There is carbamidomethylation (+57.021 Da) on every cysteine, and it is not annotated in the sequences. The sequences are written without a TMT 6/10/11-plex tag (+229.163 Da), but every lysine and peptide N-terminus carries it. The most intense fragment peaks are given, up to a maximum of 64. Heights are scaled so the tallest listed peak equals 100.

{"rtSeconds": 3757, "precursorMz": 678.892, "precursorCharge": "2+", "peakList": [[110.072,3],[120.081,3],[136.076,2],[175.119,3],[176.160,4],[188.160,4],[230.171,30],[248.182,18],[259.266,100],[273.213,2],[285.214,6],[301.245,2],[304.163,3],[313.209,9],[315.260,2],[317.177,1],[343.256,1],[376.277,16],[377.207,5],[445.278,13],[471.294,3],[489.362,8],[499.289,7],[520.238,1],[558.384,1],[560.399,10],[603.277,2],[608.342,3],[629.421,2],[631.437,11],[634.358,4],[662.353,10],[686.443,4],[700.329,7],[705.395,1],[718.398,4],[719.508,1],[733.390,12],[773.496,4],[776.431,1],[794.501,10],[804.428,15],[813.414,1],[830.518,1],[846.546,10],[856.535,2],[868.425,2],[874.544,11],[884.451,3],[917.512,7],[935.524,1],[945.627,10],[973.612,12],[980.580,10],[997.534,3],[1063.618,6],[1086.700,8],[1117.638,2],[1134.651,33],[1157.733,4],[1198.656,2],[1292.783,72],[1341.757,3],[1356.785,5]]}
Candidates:
- M[Oxidation]WYAAIK (strong, 90%)
Elemental formula: C59[13C]8H103N11[15N]2O14S
Calculated monoisotopic mass: 1355.7677 Da
Matched intensity: 28%
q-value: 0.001
From protein: Uncharacterized protein YjqC (yjqC, O34423)
Residues: 186-192
Specificity: one end was not made by the enzyme
Residues whose order the peaks leave open: none
Peaks accounted for: {"136.08": "imm. Y", "230.17": "tag ion", "376.28": "y1", "377.21": "b1", "489.36": "y2", "499.29": "b2-CH4SO", "560.40": "y3", "631.44": "y4", "662.35": "b3-CH4SO", "733.39": "b4-CH4SO", "794.50": "y5", "804.43": "b5-CH4SO", "868.43": "b5", "917.51": "b6-CH4SO", "980.58": "y6", "1356.79": "prec"}

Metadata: The sample comes from Bacillus subtilis PY79. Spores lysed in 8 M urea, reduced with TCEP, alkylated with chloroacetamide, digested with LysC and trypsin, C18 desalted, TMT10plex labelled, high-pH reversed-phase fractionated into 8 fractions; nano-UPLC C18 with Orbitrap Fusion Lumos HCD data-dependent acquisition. Recorded for this sample: strain: PY79; material: mature spores; extract: high pH reversed-phase peptide fraction; fraction: 7. Digestion of the proteins employed trypsin.